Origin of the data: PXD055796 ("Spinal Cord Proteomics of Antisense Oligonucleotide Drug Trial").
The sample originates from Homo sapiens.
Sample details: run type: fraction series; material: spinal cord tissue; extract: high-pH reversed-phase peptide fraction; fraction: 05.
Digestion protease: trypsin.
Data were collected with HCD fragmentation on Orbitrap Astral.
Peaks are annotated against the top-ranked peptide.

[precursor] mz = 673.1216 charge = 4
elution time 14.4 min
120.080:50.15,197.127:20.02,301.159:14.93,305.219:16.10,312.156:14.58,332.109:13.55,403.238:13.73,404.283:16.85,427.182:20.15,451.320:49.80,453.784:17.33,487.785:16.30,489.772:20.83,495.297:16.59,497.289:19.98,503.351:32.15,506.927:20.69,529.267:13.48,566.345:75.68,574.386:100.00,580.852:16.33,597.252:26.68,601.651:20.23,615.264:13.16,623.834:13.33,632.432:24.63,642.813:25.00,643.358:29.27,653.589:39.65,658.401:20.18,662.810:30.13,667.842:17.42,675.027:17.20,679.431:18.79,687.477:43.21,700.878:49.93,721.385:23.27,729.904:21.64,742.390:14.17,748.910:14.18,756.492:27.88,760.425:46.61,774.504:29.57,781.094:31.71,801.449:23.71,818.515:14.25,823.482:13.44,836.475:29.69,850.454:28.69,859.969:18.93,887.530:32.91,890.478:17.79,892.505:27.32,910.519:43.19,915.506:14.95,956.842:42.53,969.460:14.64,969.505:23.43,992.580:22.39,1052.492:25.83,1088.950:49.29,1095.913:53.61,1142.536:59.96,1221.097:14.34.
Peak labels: 451.320: y1 +K[TMTpro]; 566.345: y2 +D; 679.431: y3 +L; 823.482: y5 +GS; 910.519: y6 +S; 404.283: b1 +[TMTpro]-V; 503.351: b2 +V; 574.386: b3 +A; 687.477: b4 +L; 774.504: b5 +S; 992.580: b7 +MS; 403.238: y5-H2O++; 892.505: y6-H2O; 742.390: y11-H2O++; 756.492: b5-H2O; 887.530: b6-H2O; 312.156: int. PVD; 332.109: int. DDT; 427.182: int. PVDD; 120.080: imm F
First choice: [TMTpro]-VVALSMSPVDDTFISGSLDK[TMTpro]
Match confidence: very strong
Runners-up: none close
Mods: a TMTpro tag on the N-terminus and a TMTpro tag on K20
Elemental formula: C107[13C]14H199N23[15N]4O38S
Theoretical neutral mass: 2688.4541 Da
Error: +1.2 ppm
Intensity explained: 38%
Bond coverage: 11 of 19
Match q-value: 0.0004
Source protein: WD repeat-containing protein 82 (WDR82, Q6UXN9)
Residues: 110-129
Protein's organism: Homo sapiens
Neutral mass: 2688.457 Da
Residues whose order the peaks leave open: M6-S7, P8-I14, G16-S17